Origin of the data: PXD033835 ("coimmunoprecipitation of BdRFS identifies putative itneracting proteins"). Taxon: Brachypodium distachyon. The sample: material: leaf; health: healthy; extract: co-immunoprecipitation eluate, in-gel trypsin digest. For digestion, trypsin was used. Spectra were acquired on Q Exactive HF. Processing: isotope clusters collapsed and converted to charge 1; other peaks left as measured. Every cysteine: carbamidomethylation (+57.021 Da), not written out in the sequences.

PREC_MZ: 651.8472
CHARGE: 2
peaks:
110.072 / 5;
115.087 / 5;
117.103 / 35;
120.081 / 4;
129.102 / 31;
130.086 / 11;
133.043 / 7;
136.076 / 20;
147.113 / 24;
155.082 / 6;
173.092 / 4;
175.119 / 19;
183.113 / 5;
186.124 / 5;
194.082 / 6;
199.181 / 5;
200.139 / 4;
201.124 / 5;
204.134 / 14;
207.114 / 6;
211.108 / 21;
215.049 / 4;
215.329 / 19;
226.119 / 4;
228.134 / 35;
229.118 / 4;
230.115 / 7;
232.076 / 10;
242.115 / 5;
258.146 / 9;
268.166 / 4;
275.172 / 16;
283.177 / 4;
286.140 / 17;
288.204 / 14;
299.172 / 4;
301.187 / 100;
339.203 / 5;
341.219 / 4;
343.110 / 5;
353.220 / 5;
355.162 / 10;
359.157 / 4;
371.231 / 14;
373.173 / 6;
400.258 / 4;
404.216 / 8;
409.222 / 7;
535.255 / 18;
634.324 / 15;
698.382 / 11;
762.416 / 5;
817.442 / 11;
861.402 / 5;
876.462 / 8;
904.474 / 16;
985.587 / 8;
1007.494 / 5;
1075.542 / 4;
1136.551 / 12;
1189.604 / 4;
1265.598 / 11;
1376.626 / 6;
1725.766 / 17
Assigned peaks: 129.102 = y1-H2O, 130.086 = y1-NH3, 147.113 = y1, 186.124 = y2-H2O, 201.124 = a2, 204.134 = y2, 211.108 = b2-H2O, 229.118 = b2, 230.115 = int. AAS, 258.146 = a3, 283.177 = y3-H2O, 286.140 = b3, 301.187 = y3, 373.173 = int. DGLS, 400.258 = y4, 409.222 = y9^2, 817.442 = y9, 904.474 = y10, 1189.604 = y13
Plausible peptides:
* LDGLSSTAASVPGK	almost certain
Intensity explained: 41% | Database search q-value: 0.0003 | Protein match: Peroxidase (LOC100839855, I1H4A0) | Location: 156-169 | Species: Brachypodium distachyon | Observed mass: 1301.680 Da